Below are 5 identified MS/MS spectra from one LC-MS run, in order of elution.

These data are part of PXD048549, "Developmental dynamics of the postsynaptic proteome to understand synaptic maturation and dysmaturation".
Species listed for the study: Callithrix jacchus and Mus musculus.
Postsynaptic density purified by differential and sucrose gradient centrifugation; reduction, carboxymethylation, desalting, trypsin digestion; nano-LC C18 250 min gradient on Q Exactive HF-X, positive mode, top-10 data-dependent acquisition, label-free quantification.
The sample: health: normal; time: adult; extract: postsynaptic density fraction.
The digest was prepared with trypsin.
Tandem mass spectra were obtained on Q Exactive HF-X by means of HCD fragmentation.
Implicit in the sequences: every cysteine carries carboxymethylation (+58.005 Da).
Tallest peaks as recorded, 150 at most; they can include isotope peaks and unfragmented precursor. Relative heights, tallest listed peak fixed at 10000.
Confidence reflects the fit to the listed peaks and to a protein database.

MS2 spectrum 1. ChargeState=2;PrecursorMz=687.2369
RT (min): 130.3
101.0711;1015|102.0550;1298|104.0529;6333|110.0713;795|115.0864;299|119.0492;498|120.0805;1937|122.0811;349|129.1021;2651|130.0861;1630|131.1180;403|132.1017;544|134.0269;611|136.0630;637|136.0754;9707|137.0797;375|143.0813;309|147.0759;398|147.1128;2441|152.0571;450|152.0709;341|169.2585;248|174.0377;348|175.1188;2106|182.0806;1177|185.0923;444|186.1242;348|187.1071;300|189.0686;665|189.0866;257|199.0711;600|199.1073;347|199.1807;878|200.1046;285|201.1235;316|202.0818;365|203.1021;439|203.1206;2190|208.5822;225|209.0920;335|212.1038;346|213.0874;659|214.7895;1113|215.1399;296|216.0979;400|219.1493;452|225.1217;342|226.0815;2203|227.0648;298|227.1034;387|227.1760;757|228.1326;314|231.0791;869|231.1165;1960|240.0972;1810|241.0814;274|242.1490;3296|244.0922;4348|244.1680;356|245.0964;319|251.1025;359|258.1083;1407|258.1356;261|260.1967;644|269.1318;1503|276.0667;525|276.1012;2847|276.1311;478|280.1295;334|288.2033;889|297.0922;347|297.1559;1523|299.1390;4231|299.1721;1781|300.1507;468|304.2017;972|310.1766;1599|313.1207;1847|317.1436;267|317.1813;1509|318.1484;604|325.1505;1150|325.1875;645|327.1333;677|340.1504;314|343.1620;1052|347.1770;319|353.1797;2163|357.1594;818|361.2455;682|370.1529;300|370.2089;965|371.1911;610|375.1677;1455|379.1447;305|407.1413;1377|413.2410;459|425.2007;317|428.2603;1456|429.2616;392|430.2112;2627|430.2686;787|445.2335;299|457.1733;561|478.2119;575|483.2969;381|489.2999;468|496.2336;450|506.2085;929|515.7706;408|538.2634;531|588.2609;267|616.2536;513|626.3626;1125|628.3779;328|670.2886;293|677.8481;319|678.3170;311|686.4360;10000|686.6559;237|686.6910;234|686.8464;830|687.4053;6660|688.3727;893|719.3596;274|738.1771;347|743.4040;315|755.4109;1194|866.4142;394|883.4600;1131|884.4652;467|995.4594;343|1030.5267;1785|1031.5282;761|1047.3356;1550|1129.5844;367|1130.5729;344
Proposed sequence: YYCNCDADYK (prob. 90%)
Mods: only the fixed ones; Formula: C58H76N12O23S2; Theoretical neutral mass: 1372.4588 Da; Backbone bonds with an ion: 5 of 9; Precursor neutral mass: 1372.459 Da; Order not shown by the fragments: C3-D6
Assignments:
ion	m/z
imm(Y)	136.0754
a(2)+	299.1390
y(1)-H2O+	129.1021
y(1)+	147.1128
y(1)-NH3+	130.0861
y(2)+	310.1766
y(8)+	1047.3356
b(2)+	327.1333
y(4)+	496.2336
imm(Y) isotope	137.0797
y(3)+	425.2007

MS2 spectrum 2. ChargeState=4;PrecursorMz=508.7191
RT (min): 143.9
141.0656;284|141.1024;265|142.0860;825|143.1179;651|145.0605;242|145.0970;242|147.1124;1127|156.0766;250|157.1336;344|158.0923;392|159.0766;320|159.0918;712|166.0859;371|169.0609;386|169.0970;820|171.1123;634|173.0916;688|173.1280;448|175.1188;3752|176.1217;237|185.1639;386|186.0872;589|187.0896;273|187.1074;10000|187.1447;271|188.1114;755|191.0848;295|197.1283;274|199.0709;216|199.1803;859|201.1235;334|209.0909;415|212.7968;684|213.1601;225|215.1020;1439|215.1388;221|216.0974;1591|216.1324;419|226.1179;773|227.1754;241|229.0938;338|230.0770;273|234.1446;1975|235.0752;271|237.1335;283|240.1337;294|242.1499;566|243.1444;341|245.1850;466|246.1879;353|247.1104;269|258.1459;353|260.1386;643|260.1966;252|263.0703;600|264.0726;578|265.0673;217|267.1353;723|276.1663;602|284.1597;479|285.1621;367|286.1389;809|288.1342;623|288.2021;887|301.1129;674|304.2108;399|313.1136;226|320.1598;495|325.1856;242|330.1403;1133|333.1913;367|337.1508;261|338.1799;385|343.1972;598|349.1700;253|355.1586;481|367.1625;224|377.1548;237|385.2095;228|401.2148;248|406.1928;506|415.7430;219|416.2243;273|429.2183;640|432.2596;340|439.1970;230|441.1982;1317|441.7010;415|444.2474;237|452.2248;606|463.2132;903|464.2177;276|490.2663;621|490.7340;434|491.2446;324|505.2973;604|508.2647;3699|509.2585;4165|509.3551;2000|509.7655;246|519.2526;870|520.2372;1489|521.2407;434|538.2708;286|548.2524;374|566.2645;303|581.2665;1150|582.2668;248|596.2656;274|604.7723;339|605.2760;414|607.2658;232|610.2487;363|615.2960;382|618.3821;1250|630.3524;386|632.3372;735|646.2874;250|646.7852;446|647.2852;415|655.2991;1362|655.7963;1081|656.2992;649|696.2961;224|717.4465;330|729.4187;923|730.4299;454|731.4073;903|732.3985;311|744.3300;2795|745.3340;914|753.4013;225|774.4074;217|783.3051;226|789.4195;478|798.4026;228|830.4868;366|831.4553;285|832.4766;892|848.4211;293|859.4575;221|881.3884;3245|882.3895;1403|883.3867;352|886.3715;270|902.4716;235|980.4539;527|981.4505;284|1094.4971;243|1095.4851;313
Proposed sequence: NKWWYDKGECGSGGGDSK (prob. 90%)
Mods: only the fixed ones; Formula: C87H122N24O31S; Theoretical neutral mass: 2030.8429 Da; Backbone bonds with an ion: 10 of 17; Precursor neutral mass: 2030.847 Da; Order not shown by the fragments: N1-K2, Y5-G11
Assignments:
ion	m/z
y(2)+	234.1446
y(6)+	520.2372
y(1)+	147.1124
y(5)+	463.2132
b(2)-NH3+	226.1179
imm(W)	159.0918
b(3)+	429.2183
y(4)+	406.1928
y(6)+ isotope	521.2407
y(2)-H2O+	216.1324
b(4)+	615.2960
y(3)-H2O++	166.0859
b(2)+	243.1444
y(5)+ isotope	464.2177
y(3)+	349.1700
y(7)+	607.2658
Probably co-isolated: DVTNNVHYENYR, 3+, precursor 508.57. Ions: y(1)+ 175.1188, b(2)+ 215.1020, y(2)+ 338.1799, y(3)+ 452.2248, y(4)+ 581.2665, y(5)+ 744.3300, y(6)+ 881.3884, y(7)+ 980.4539, y(8)+ 1094.4971

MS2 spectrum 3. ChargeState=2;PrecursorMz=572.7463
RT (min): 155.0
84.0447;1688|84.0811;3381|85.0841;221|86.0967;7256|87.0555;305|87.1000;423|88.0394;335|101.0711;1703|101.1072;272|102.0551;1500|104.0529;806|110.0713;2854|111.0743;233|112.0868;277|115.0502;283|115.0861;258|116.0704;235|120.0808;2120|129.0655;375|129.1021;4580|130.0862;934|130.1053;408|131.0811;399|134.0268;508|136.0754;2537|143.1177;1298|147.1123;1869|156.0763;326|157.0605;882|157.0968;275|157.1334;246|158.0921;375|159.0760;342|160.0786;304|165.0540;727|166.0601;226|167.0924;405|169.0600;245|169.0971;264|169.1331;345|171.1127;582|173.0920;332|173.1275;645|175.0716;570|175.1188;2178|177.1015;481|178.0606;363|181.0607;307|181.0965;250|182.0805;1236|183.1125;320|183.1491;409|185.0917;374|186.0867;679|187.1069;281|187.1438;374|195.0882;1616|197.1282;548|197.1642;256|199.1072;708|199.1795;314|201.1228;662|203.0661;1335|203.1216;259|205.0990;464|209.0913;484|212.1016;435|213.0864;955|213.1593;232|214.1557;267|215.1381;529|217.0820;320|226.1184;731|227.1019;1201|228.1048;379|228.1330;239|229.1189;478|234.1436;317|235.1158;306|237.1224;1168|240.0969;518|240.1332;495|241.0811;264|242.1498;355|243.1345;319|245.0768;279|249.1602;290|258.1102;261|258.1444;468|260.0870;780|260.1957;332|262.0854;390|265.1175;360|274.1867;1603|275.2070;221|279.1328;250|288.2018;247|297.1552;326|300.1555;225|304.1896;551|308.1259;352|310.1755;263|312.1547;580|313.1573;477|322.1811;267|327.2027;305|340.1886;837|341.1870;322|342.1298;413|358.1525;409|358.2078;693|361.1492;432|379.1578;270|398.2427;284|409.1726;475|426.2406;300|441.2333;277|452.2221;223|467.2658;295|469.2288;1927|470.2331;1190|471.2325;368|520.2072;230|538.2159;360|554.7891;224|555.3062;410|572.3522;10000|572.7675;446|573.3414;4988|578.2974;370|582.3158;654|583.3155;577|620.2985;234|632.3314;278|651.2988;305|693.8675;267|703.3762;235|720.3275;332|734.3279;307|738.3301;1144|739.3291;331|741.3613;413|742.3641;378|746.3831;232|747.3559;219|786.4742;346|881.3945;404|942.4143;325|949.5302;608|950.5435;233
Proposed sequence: SDGFSIETCK (prob. 99%)
Mods: only the fixed ones; Formula: C47H73N11O20S; Theoretical neutral mass: 1143.4754 Da; Backbone bonds with an ion: 8 of 9; Precursor neutral mass: 1143.478 Da; Order not shown by the fragments: S1-D2
Assignments:
ion	m/z
imm(L/I)	86.0967
y(1)-H2O+	129.1021
imm(K-NH3)	84.0811
imm(F)	120.0808
y(1)+	147.1123
imm(E-H2O)	84.0447
imm(E)	102.0551
b(2)+	203.0661
y(6)+	738.3301
y(1)-NH3+	130.0862
b(3)+	260.0870
a(2)+	175.0716
y(3)+	409.1726
imm(L/I) isotope	87.1000
y(1)-H2O+ isotope	130.1053
y(4)+	538.2159
y(2)+	308.1259
imm(D)	88.0394
y(6)+ isotope	739.3291
y(8)+	942.4143
y(5)+	651.2988
imm(K)	101.1072
y(4)-H2O+	520.2072
imm(K-NH3) isotope	85.0841

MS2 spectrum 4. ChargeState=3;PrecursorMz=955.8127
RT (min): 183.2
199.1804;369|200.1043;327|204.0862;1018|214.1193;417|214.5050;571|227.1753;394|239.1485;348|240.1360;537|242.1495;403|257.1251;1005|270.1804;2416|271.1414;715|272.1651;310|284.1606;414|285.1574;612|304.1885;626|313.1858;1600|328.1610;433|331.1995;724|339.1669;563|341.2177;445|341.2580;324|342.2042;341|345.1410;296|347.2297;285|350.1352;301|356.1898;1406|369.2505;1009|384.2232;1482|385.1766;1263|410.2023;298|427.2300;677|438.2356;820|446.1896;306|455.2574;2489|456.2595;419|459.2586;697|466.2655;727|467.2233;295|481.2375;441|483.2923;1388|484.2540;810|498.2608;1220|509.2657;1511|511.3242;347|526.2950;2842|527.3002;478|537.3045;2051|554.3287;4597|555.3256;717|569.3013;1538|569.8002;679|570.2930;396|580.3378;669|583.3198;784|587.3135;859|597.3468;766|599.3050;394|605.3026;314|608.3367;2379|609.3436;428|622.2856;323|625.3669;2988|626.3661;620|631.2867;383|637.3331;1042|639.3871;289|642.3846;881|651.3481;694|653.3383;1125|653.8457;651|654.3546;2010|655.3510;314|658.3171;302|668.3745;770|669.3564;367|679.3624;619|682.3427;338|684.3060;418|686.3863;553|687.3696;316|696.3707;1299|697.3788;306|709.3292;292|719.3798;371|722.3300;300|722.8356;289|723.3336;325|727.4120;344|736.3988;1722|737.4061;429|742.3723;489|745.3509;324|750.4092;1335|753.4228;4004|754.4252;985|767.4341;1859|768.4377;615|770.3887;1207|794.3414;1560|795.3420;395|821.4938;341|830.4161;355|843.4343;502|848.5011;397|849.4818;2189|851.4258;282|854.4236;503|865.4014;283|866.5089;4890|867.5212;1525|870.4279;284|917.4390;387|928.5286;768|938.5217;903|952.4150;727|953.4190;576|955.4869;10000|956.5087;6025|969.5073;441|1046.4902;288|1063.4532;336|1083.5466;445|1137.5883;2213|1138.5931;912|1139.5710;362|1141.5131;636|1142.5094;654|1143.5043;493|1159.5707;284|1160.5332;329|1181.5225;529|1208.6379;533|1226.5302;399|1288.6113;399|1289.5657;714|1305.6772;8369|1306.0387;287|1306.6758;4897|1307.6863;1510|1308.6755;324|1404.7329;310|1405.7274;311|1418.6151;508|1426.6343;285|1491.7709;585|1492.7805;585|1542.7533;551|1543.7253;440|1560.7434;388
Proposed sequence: QKGDASASATAGDTLSVPAPAVQHEESLK (prob. 90%)
Mods: none; Formula: C120H197N35O46; Theoretical neutral mass: 2864.4152 Da; Backbone bonds with an ion: 16 of 28; Precursor neutral mass: 2864.416 Da; Order not shown by the fragments: Q1-G3, D4-A7, A9-T10, A11-D13, P20-A21, S27-K29
Assignments:
ion	m/z
y(12)+	1305.6772
y(12)+ isotope	1306.6758
y(10)+	1137.5883
y(10)++	569.3013
y(12)+ 2nd isotope	1307.6863
y(12)++	653.3383
y(10)+ isotope	1138.5931
y(5)-H2O+	587.3135
y(10)++ isotope	569.8002
b(13)-H2O+	1142.5094
y(12)++ isotope	653.8457
y(14)+ isotope	1492.7805
y(14)+	1491.7709
b(17)-H2O+	1542.7533
b(2)-NH3+	240.1360
y(11)+	1208.6379
b(13)-H2O+ isotope	1143.5043
y(6)+	742.3723
y(8)+	969.5073
b(17)-NH3+	1543.7253
b(17)+	1560.7434
b(10)+	917.4390
b(14)++	631.2867
b(2)-H2O+	239.1485
b(13)+	1160.5332
b(16)-H2O++ 2nd isotope	723.3336
b(8)+	745.3509
b(14)-H2O++	622.2856
y(5)+	605.3026
y(13)+ isotope	1405.7274
y(13)+	1404.7329
b(7)+	658.3171
b(16)-H2O++	722.3300
b(16)-H2O++ isotope	722.8356
y(3)+	347.2297
y(7)+	870.4279
y(26)+++	851.4258

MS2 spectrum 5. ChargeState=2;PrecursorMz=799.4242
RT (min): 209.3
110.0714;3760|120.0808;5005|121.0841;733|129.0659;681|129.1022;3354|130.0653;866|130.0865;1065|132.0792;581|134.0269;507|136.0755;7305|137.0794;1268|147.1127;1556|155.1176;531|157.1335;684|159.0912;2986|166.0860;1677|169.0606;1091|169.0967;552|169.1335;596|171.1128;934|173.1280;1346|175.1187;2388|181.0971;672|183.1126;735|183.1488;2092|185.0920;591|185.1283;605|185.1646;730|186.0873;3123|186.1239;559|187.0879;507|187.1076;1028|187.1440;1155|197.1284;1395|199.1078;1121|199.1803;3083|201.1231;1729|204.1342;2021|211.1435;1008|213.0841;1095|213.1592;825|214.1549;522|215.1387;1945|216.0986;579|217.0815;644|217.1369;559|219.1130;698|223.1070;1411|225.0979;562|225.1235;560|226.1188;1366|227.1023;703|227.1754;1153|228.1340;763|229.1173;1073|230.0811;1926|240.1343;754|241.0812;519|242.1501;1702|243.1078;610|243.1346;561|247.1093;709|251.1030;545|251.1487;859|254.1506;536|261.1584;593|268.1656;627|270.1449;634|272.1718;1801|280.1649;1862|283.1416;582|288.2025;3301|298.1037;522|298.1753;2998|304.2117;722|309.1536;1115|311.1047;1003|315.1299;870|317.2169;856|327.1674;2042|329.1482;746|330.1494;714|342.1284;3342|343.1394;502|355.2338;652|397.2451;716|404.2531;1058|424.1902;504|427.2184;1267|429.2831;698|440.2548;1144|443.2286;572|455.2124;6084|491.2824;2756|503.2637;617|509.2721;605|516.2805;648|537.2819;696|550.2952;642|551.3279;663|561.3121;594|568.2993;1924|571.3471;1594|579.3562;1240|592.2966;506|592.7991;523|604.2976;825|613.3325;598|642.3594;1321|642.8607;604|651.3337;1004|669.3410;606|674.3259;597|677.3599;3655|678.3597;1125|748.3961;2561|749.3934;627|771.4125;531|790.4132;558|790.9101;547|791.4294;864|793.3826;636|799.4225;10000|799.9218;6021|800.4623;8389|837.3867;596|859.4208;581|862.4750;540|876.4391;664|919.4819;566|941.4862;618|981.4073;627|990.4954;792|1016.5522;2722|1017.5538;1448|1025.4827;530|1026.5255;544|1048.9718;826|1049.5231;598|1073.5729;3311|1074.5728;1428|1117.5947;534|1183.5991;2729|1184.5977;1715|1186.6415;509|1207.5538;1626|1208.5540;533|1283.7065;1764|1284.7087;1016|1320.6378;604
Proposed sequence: GQEPLGPGALQFDLR (prob. 99%)
Mods: none; Formula: C71H112N20O22; Theoretical neutral mass: 1596.8260 Da; Backbone bonds with an ion: 8 of 14; Precursor neutral mass: 1596.834 Da; Order not shown by the fragments: G1-Q2, P4-L5, P7-G8, A9-Q11, F12-D13
Assignments:
ion	m/z
p++	799.4225
p++ isotope	799.9218
imm(F)	120.0808
y(10)+	1073.5729
y(2)+	288.2025
b(2)+	186.0873
y(9)+	1016.5522
y(1)+	175.1187
y(12)+	1283.7065
y(9)+ isotope	1017.5538
y(10)+ isotope	1074.5728
y(12)++	642.3594
b(2)-NH3+	169.0606
y(12)+ isotope	1284.7087
b(3)+	315.1299
imm(F) isotope	121.0841
y(4)+	550.2952
y(12)++ isotope	642.8607
p-H2O++	790.4132
p-H2O++ isotope	790.9101
y(7)+	862.4750
b(3)-NH3+	298.1037